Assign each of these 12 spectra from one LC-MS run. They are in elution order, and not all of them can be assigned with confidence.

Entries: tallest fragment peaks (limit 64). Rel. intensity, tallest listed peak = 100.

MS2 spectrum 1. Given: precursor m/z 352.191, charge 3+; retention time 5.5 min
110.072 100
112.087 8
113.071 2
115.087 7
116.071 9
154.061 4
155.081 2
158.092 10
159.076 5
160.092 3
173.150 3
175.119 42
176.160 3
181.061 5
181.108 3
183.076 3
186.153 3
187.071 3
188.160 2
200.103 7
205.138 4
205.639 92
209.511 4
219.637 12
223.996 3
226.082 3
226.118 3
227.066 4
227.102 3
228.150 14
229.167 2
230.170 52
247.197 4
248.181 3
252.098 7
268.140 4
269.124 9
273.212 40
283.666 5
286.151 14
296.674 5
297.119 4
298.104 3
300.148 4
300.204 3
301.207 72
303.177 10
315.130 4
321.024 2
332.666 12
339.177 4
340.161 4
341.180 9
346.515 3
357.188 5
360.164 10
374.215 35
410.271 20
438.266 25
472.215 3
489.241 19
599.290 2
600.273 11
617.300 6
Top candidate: [TMT6plex]-AHQDAQR (confidence 99%)
Calculated monoisotopic mass: 1053.5518 Da
Explained intensity: 69%
Backbone bonds with an ion: 6 of 6
Measured neutral mass: 1053.551 Da
Matched peaks: 110.072 imm H; 301.207 b1; 230.170 tag ion; 175.119 y1; 273.212 a1; 374.215 y3; 438.266 b2; 410.271 a2; 489.241 y4; 286.151 y2-NH3; 332.666 b4-NH3++; 219.637 b2++; 600.273 y5-NH3; 158.092 y1-NH3; 303.177 y2; 341.180 b4++; 112.087 imm R-NH3; 200.103 AQ internal; 617.300 y5; 357.188 y3-NH3; 159.076 DA-CO internal; 283.666 b3++; 300.148 y5-H2O++; 315.130 QDA internal; 187.071 DA internal; 472.215 y4-NH3; 346.515 prec-NH3+++; 599.290 y5-H2O

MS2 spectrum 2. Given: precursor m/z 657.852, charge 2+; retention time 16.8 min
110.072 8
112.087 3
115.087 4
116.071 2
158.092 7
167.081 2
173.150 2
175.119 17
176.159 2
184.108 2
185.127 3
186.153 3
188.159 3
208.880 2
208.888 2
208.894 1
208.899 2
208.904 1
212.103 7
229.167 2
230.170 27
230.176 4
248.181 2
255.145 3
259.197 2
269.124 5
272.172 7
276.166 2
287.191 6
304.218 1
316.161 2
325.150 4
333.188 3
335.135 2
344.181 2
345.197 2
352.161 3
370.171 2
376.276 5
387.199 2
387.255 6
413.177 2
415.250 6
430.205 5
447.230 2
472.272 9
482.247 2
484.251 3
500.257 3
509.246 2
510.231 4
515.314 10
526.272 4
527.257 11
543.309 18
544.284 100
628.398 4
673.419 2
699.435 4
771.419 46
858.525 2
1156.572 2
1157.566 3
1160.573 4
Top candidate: [TMT6plex]-GQGALDPNGTR (confidence 99%)
Calculated monoisotopic mass: 1313.6891 Da
Explained intensity: 73%
Backbone bonds with an ion: 9 of 10
Measured neutral mass: 1313.689 Da
Matched peaks: 544.284 y5; 771.419 b6; 230.170 tag ion; 543.309 b4; 175.119 y1; 527.257 y5-NH3; 515.314 a4; 472.272 b3; 158.092 y1-NH3; 212.103 PN internal; 415.250 b2; 287.191 b1; 387.255 a2; 430.205 y4-NH3; 269.124 PNG internal; 333.188 y3; 185.127 AL internal; 112.087 imm R-NH3; 316.161 y3-NH3; 370.171 PNGT internal; 259.197 a1; 276.166 y2; 184.108 PN-CO internal; 447.230 y4

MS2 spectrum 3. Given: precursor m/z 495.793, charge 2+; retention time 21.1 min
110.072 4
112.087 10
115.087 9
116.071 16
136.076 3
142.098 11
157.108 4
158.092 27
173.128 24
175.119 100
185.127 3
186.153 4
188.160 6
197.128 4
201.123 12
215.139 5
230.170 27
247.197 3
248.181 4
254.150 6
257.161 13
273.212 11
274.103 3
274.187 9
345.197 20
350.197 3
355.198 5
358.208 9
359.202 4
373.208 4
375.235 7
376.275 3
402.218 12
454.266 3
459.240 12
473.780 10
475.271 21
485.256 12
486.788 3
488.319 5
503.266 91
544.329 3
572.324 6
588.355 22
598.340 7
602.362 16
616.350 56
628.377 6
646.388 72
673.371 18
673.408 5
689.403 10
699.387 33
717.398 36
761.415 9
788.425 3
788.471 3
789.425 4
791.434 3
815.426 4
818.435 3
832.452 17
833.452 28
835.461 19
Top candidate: [TMT6plex]-DGTITVR (confidence 99%)
Calculated monoisotopic mass: 989.5708 Da
Explained intensity: 71%
Backbone bonds with an ion: 6 of 6
Measured neutral mass: 989.571 Da
Matched peaks: 175.119 y1; 503.266 b3; 646.388 y6; 616.350 b4; 717.398 b5; 699.387 b5-H2O; 230.170 tag ion; 158.092 y1-NH3; 173.128 TV-CO internal; 588.355 a4; 475.271 a3; 345.197 b1; 257.161 y2-NH3; 485.256 b3-H2O; 201.123 TV internal; 402.218 b2; 112.087 imm R-NH3; 689.403 a5; 274.187 y2; 358.208 y3-NH3; 375.235 y3; 598.340 b4-H2O; 628.377 y6-H2O; 215.139 TI internal; 488.319 y4; 373.208 GTIT internal; 157.108 y1-H2O; 197.128 TI-H2O internal; 486.788 prec-H2O++

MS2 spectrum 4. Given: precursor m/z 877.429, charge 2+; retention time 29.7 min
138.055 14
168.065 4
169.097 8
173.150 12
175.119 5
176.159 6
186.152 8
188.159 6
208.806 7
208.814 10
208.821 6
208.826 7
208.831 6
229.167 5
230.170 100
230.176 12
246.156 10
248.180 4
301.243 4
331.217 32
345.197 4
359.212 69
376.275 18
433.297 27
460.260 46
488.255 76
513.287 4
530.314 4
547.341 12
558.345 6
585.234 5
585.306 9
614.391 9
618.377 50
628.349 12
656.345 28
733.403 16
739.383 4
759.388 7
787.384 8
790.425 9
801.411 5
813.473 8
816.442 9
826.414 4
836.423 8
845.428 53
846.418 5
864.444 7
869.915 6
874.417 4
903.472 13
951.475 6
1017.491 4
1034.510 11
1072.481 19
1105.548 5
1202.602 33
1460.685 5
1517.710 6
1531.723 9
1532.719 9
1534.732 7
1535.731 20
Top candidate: [TMT6plex]-EEPAM[Oxidation]SMDANGK[TMT6plex] (confidence 80%); [TMT6plex]-EEPAMSM[Oxidation]DANGK[TMT6plex] (confidence 20%)
The peaks do not settle the modification site.
Measured neutral mass: 1752.843 Da
Matched peaks for the first candidate: 230.170 tag ion; 488.255 b2; 359.212 b1; 845.428 prec-CH4SO++; 618.377 y4; 460.260 a2; 1202.602 y10-CH4SO; 331.217 a1; 656.345 b4; 433.297 y2; 1072.481 b8-CH4SO; 376.275 y1; 733.403 y5; 628.349 a4; 547.341 y3; 1034.510 y8-CH4SO; 585.306 b3; 169.097 PA internal; 864.444 y6; 951.475 y7; 1105.548 y9-CH4SO; 530.314 y3-NH3; 826.414 b6-CH4SO; 739.383 b5-CH4SO

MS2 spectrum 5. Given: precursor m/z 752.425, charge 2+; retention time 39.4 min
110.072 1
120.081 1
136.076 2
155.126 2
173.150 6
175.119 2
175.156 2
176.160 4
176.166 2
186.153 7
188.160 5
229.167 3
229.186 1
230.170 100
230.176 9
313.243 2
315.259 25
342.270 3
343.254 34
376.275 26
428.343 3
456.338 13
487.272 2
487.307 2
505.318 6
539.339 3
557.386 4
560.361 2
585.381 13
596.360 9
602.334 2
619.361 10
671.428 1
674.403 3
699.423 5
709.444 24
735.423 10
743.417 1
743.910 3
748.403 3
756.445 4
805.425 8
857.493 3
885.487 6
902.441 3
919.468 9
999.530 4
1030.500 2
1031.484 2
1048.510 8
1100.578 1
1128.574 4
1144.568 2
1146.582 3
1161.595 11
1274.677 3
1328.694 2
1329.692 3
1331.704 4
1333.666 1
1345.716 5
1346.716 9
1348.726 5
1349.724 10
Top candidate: [TMT6plex]-IIENGENEK[TMT6plex] (confidence 99%)
Calculated monoisotopic mass: 1502.8346 Da
Explained intensity: 68%
Backbone bonds with an ion: 8 of 8
Measured neutral mass: 1502.835 Da
Matched peaks: 230.170 tag ion; 343.254 b1; 376.275 y1; 315.259 a1; 456.338 b2; 585.381 b3; 1161.595 y8; 619.361 y3; 919.468 y6; 1048.510 y7; 805.425 y5; 505.318 y2; 885.487 b6; 699.423 b4; 756.445 b5; 557.386 a3; 999.530 b7; 1128.574 b8; 857.493 a6; 428.343 a2; 748.403 y4; 902.441 y6-NH3; 743.910 prec-NH3++; 1030.500 y7-H2O; 1144.568 y8-NH3; 487.307 y2-H2O; 1031.484 y7-NH3; 602.334 y3-NH3; 743.417 prec-H2O++; 671.428 a4; 1100.578 a8

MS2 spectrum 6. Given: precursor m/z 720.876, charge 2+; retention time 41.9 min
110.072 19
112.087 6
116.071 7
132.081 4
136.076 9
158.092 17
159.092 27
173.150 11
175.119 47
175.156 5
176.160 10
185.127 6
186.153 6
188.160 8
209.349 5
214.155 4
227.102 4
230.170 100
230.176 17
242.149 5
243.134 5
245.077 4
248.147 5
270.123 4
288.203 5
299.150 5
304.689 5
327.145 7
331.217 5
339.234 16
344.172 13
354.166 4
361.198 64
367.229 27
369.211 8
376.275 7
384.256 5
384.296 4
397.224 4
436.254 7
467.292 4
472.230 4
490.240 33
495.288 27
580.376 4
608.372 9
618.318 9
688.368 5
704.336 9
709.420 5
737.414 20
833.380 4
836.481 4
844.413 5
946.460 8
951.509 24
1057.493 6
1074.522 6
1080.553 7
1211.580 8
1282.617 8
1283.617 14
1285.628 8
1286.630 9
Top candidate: [TMT6plex]-HQLEVDEWR (confidence 99%)
Calculated monoisotopic mass: 1439.7360 Da
Explained intensity: 70%
Backbone bonds with an ion: 8 of 8
Measured neutral mass: 1439.737 Da
Matched peaks: 230.170 tag ion; 361.198 y2; 175.119 y1; 490.240 y3; 367.229 b1; 495.288 b2; 159.092 imm W; 951.509 b6; 737.414 b4; 110.072 imm H; 158.092 y1-NH3; 339.234 a1; 344.172 y2-NH3; 608.372 b3; 704.336 y5; 946.460 y7; 369.211 b4++; 1080.553 b7; 1074.522 y8; 112.087 imm R-NH3; 1057.493 y8-NH3; 709.420 a4; 242.149 QL internal; 243.134 LE internal; 214.155 QL-CO internal; 836.481 b5; 467.292 a2; 580.376 a3; 472.230 y3-H2O; 245.077 DE internal; 833.380 y6

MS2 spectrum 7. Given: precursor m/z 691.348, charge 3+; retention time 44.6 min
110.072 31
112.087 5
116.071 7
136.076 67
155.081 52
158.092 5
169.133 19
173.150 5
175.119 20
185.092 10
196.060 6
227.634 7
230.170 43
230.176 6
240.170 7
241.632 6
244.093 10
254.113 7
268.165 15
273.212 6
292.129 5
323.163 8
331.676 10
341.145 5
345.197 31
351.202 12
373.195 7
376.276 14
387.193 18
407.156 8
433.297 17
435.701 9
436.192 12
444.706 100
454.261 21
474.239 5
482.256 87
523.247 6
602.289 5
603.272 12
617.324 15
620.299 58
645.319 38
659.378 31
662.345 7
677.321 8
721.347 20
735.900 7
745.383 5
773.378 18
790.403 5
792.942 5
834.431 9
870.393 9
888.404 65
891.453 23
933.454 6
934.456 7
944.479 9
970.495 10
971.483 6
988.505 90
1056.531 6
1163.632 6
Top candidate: [TMT6plex]-DHYQDPVPGITPSSSSR (confidence 99%)
Calculated monoisotopic mass: 2071.0173 Da
Explained intensity: 82%
Backbone bonds with an ion: 12 of 16
Measured neutral mass: 2071.022 Da
Matched peaks: 444.706 b5++; 988.505 y10; 482.256 b2; 136.076 imm Y; 888.404 b5; 620.299 y6; 155.081 PG internal; 230.170 tag ion; 645.319 b3; 345.197 b1; 110.072 imm H; 891.453 y9; 454.261 a2; 721.347 y7; 175.119 y1; 387.193 b4++; 773.378 b4; 617.324 a3; 268.165 PGI internal; 436.192 b5-NH3++; 603.272 y6-NH3; 351.202 PVPG internal; 970.495 y10-H2O; 185.092 PS internal; 244.093 QD internal; 834.431 y8; 435.701 b5-H2O++; 870.393 b5-H2O; 323.163 b3++; 407.156 YQD internal; 971.483 y10-NH3; 241.632 b2++; 523.247 y5; 158.092 y1-NH3; 745.383 a4; 341.145 QDP internal; 112.087 imm R-NH3; 292.129 YQ internal; 602.289 y6-H2O

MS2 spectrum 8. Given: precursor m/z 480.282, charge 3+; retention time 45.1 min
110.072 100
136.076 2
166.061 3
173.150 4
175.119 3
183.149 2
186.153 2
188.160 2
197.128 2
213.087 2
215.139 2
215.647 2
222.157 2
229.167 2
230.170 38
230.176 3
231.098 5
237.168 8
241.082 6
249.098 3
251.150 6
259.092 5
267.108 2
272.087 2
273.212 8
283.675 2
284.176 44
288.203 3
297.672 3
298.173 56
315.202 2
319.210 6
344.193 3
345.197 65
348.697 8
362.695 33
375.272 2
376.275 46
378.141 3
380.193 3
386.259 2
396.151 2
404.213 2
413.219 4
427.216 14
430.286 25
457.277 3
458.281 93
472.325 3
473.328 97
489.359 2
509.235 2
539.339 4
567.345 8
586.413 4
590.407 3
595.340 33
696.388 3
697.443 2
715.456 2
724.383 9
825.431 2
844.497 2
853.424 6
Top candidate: [TMT6plex]-DIHEELPK[TMT6plex] (confidence 99%)
Calculated monoisotopic mass: 1437.8233 Da
Explained intensity: 84%
Backbone bonds with an ion: 7 of 7
Measured neutral mass: 1437.824 Da
Matched peaks: 110.072 imm H; 473.328 y2; 458.281 b2; 345.197 b1; 298.173 b3++; 376.275 y1; 230.170 tag ion; 362.695 b4++; 595.340 b3; 430.286 a2; 427.216 b5++; 724.383 b4; 567.345 a3; 237.168 y2++; 251.150 IH internal; 241.082 EE-H2O internal; 853.424 b5; 259.092 EE internal; 231.098 EE-CO internal; 586.413 y3; 380.193 IHE internal; 378.141 HEE-H2O internal; 696.388 a4; 249.098 HE-H2O internal; 715.456 y4; 267.108 HE internal; 825.431 a5; 697.443 y4-H2O; 509.235 IHEE internal; 844.497 y5; 396.151 HEE internal

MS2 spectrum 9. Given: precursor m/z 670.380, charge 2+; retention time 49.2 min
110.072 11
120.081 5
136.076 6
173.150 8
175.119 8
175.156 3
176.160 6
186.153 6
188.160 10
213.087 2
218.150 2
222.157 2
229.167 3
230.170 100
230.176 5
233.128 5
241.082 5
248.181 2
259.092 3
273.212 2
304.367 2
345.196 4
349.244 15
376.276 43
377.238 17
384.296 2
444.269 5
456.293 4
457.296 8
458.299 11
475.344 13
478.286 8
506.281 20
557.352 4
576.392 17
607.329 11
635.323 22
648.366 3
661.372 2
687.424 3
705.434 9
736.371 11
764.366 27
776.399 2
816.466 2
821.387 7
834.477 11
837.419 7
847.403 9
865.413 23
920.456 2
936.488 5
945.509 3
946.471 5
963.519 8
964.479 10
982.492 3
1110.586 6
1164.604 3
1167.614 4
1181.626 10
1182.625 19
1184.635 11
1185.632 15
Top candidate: [TMT6plex]-FEEETVK[TMT6plex] (confidence 99%)
Calculated monoisotopic mass: 1338.7437 Da
Explained intensity: 67%
Backbone bonds with an ion: 6 of 6
Measured neutral mass: 1338.745 Da
Matched peaks: 230.170 tag ion; 376.276 y1; 764.366 b4; 865.413 b5; 635.323 b3; 506.281 b2; 576.392 y3; 377.238 b1; 349.244 a1; 475.344 y2; 736.371 a4; 607.329 a3; 834.477 y5; 964.479 b6; 705.434 y4; 847.403 b5-H2O; 963.519 y6; 478.286 a2; 837.419 a5; 936.488 a6; 120.081 imm F; 946.471 b6-H2O; 241.082 EE-H2O internal; 259.092 EE internal; 687.424 y4-H2O; 945.509 y6-H2O; 661.372 prec-H2O++; 816.466 y5-H2O

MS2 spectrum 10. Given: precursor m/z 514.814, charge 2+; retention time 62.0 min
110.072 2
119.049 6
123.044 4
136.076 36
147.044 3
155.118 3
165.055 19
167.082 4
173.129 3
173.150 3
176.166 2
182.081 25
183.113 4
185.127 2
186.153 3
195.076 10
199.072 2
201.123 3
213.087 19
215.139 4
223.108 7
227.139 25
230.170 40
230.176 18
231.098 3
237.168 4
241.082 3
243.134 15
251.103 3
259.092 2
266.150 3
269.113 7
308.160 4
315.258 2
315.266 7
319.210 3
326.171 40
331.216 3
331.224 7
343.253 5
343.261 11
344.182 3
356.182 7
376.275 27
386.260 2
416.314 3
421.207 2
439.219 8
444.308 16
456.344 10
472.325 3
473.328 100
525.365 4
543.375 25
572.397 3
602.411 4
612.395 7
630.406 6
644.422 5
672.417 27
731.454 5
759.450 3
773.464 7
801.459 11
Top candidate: [Acetyl]-ALETVPK[TMT6plex] (confidence 99%)
Calculated monoisotopic mass: 1027.6117 Da
Explained intensity: 38%
Backbone bonds with an ion: 5 of 6
Measured neutral mass: 1027.613 Da
Matched peaks: 473.328 y2; 326.171 LET-H2O internal; 230.170 tag ion; 376.275 y1; 227.139 b2; 439.219 b4-H2O; 356.182 b3; 572.397 y3; 344.182 LET internal

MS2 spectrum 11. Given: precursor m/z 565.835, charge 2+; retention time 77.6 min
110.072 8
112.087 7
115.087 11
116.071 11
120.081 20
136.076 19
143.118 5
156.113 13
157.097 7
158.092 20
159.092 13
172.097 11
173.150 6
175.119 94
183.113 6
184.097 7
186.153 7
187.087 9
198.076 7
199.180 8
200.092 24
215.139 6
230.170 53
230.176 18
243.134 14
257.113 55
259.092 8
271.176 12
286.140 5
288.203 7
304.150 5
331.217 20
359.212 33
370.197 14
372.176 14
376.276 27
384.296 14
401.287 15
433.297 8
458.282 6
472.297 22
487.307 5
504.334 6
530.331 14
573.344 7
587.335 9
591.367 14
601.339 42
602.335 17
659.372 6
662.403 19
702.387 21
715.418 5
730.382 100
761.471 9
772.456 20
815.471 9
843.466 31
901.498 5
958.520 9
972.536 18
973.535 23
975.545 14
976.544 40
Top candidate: [TMT6plex]-ELEELLR (confidence 50%); [TMT6plex]-EIEELLR (confidence 50%)
The sequence fits with Ile and with Leu.
Measured neutral mass: 1129.655 Da
Matched peaks for the first candidate: 730.382 b4; 175.119 y1; 230.170 tag ion; 601.339 b3; 359.212 b1; 843.466 b5; 472.297 b2; 702.387 a4; 772.456 y6; 331.217 a1; 158.092 y1-NH3; 401.287 y3; 530.331 y4; 372.176 LEE internal; 271.176 y2-NH3; 815.471 a5; 112.087 imm R-NH3; 573.344 a3; 288.203 y2; 659.372 y5

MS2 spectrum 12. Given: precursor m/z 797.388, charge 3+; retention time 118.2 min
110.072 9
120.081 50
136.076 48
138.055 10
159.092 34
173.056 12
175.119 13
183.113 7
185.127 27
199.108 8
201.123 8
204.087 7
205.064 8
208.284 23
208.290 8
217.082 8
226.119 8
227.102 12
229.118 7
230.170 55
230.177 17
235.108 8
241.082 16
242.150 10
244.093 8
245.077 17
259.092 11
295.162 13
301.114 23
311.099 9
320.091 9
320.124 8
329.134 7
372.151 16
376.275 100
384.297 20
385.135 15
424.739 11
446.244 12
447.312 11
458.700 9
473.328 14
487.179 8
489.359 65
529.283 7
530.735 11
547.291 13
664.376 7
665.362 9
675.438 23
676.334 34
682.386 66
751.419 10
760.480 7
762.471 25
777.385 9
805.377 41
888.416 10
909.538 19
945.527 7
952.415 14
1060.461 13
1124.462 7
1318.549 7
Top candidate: [TMT6plex]-SETEEM[Oxidation]GDEEVFSWLK[TMT6plex] (confidence 99%)
Calculated monoisotopic mass: 2389.1401 Da
Explained intensity: 48%
Backbone bonds with an ion: 11 of 15
Measured neutral mass: 2389.142 Da
Matched peaks: 376.275 y1; 489.359 y2; 230.170 tag ion; 120.081 imm F; 805.377 b5; 676.334 b4; 159.092 imm W; 762.471 y4; 675.438 y3; 909.538 y5; 952.415 b6; 1060.461 b8-CH4SO; 547.291 b3; 446.244 b2; 888.416 b6-CH4SO; 777.385 a5; 320.091 M[Oxidation]GD internal; 1124.462 b8; 529.283 b3-H2O; 1318.549 b10-CH4SO

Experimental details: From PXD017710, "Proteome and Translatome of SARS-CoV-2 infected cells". The analysed material came from Homo sapiens. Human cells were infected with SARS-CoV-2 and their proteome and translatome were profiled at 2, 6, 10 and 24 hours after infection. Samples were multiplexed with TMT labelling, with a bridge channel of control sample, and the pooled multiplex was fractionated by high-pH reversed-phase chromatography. Sample conditions: run type: fraction series; material: cells; fraction: 2. The digest was prepared with trypsin. Instrument: Q Exactive HF (fragmentation by HCD).